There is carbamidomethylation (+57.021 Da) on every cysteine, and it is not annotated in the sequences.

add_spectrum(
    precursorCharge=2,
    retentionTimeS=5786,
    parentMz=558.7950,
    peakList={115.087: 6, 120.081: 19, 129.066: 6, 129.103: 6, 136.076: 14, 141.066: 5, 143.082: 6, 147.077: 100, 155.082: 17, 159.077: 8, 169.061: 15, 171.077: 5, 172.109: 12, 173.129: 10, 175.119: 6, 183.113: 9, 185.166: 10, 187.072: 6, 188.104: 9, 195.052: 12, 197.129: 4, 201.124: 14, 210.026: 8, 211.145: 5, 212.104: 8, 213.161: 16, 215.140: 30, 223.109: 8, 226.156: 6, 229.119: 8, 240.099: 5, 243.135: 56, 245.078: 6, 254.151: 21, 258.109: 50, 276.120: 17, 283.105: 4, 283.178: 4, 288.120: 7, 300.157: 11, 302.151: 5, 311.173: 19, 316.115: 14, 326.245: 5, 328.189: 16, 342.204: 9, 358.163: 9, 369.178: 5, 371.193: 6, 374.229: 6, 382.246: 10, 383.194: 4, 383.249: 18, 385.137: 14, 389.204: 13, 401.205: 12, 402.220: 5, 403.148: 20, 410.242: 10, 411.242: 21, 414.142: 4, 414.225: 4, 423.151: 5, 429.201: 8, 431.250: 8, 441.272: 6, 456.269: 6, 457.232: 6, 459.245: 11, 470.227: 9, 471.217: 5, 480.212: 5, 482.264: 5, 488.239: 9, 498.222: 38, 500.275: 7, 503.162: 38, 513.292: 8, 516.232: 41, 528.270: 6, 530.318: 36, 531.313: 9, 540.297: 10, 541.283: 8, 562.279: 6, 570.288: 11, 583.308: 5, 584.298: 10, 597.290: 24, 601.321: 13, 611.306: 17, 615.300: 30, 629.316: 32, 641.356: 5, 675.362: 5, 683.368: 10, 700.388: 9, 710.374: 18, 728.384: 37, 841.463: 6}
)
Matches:
1. LSAEDLVLEGA (confidence 0.99)
Elemental formula: C48H81N11O19 | Monoisotopic mass: 1115.5710 Da | Backbone bonds with an ion: 7 of 10 | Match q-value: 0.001 | Protein match: Laminin subunit gamma-1 (LAMC1, P11047) | Position in protein: 590-600 | Protein's organism: Homo sapiens | Specificity: one end was not made by the enzyme
Ion assignments: 147.077 [y2]; 276.120 [y3]; 389.204 [y4]; 201.124 [b2]; 401.205 [b4]; 516.232 [b5]; 629.316 [b6]; 728.384 [b7]; 841.463 [b8]; 129.066 [y2-H2O]; 258.109 [y3-H2O]; 371.193 [y4-H2O]; 183.113 [b2-H2O]; 254.151 [b3-H2O]; 383.194 [b4-H2O]; 498.222 [b5-H2O]; 611.306 [b6-H2O]; 710.374 [b7-H2O]; 173.129 [a2]; 488.239 [a5]; 601.321 [a6]; 700.388 [a7]; 288.120 [int(SAE)]; 300.157 [int(LEG)]; 316.115 [int(AED)]; 326.245 [int(LVL)]; 328.189 [int(DLV)]; 342.204 [int(VLE)]; 358.163 [int(EDL)]; 403.148 [int(SAED)]; 429.201 [int(AEDL)]; 441.272 [int(DLVL)]; 457.232 [int(EDLV)]

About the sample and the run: In terms of species, the sample is from Homo sapiens. Proteins were digested with trypsin. For these measurements the instrument was Orbitrap Fusion Lumos and fragmentation was done by HCD.